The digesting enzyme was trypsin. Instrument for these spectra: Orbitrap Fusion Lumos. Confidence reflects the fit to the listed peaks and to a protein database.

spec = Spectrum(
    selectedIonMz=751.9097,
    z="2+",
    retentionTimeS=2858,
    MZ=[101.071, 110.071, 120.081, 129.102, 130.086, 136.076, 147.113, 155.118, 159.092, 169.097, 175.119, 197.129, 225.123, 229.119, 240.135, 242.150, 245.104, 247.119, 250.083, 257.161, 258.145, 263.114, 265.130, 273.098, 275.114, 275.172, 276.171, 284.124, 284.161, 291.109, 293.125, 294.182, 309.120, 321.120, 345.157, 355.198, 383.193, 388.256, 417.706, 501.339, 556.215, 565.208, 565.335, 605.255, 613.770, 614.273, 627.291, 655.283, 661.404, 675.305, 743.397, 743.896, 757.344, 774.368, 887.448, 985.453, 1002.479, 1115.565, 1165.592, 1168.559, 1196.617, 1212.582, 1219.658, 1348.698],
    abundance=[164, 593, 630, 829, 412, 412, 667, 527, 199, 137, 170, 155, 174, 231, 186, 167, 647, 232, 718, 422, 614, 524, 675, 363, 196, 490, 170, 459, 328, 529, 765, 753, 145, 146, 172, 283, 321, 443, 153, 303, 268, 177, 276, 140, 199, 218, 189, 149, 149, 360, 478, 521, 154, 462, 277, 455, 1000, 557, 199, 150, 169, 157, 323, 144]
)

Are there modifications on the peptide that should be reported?
Affirmative: an acetaldehyde adduct on the N-terminus.

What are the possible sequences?
(+26.02)-KEFEDVIDIIQK [probable]

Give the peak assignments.
101.071	Q immonium
120.081	F immonium
129.102	y1-18
130.086	y1-17
147.113	y1
155.118	b1
257.161	y2-18
258.145	y2-17
275.172	y2
284.161	b2
388.256	y3
501.339	y4
675.305	b5
743.397	prec-17^2
743.896	prec-17^2 iso1
757.344	b6-17
774.368	b6
887.448	b7
985.453	b8-17
1002.479	b8
1115.565	b9
1219.658	y10
1348.698	y11

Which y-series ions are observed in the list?
y1, y2, y3, y4, y10 and y11.